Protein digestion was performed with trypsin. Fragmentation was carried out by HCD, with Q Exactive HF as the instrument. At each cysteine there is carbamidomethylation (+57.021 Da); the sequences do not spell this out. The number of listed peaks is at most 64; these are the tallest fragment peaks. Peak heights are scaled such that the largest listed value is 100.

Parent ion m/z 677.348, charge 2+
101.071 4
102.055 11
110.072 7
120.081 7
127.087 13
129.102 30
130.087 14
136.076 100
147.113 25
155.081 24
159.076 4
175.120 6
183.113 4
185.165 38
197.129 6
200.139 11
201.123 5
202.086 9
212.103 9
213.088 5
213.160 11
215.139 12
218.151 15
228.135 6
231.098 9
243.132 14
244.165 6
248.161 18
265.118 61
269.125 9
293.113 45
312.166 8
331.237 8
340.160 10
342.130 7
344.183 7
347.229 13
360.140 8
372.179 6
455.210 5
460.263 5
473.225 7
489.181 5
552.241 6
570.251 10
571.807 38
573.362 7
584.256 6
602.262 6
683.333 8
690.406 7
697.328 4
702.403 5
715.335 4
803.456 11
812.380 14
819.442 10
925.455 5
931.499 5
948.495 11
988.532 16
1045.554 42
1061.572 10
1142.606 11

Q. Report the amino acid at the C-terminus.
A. Lysine (K).

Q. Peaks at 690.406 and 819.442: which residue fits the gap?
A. The spacing comes out at 129.036. That corresponds to glutamate (E), residue mass 129.043.

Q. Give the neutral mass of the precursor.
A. In daltons, 1352.681, from (m/z − 1.00728) × 2.

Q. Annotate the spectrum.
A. 102.055 [imm. E]; 129.102 [y1-H2O]; 130.087 [y1-NH3]; 136.076 [imm. Y]; 147.113 [y1]; 248.161 [y2]; 265.118 [a2]; 293.113 [b2]; 342.130 [int. EET-H2O]; 344.183 [int. TEI]; 347.229 [y3]; 360.140 [int. EET]; 372.179 [int. ELE]; 473.225 [int. LEET]; 489.181 [int. EETE]; 690.406 [y6]; 819.442 [y7]; 948.495 [y8]; 1061.572 [y9]

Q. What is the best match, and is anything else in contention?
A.
1) YELEETEIVTK: 0.99

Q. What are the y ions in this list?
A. y1, y2, y3, y6, y7, y8 and y9.

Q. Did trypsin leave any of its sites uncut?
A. No missed cleavages.

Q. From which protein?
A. Caldesmon 1 (CALD1, A0ABI7WYJ1), residues 230 to 240.